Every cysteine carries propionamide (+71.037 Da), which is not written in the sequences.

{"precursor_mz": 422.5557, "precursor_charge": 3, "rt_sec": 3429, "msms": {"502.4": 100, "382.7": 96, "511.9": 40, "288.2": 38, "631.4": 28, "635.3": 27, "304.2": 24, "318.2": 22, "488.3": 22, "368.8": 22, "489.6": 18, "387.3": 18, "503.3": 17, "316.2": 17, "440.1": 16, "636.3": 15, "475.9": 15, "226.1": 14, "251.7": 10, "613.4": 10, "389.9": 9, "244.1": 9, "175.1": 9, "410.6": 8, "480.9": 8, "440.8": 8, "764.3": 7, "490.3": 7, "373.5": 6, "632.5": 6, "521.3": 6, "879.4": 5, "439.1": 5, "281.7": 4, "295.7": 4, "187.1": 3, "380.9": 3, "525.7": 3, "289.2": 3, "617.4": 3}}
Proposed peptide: DKPFFEDVLR
Chance of being right: 0.99
PTMs: none
Monoisotopic mass: 1264.6452 Da
Matched intensity: 81%
Cleavages seen: 7 of 9
Observed mass: 1264.645 Da
Order not fixed by the main ion series: D1-K2, P3-F4
Explained peaks:
m/z 175.1: y1
m/z 288.2: y2
m/z 387.3: y3
m/z 502.4: y4
m/z 251.7: y4++
m/z 631.4: y5
m/z 316.2: y5++
m/z 389.9: y6++
m/z 511.9: y8++
m/z 244.1: b2
m/z 488.3: b4
m/z 635.3: b5
m/z 318.2: b5++
m/z 764.3: b6
m/z 382.7: b6++
m/z 879.4: b7
m/z 440.1: b7++
m/z 489.6: b8++
m/z 613.4: y5-H2O
m/z 380.9: y6-H2O++
m/z 226.1: b2-H2O
m/z 617.4: b5-H2O
m/z 480.9: b8-H2O++
m/z 503.3: y4 isotope
m/z 632.5: y5 isotope

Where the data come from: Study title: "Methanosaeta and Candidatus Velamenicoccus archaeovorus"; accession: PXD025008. Experimental condition: run type: fraction series; organism: Methanosaeta and Candidatus Velamenicoccus archaeovorus (enrichment culture); material: cells; medium: methanogenic medium with limonene as carbon source; fraction: gel slice 10. Protease for the digest: trypsin. Acquired on LTQ Orbitrap Velos with CID. Low-resolution MS/MS; allow 0.5 m/z on fragment masses.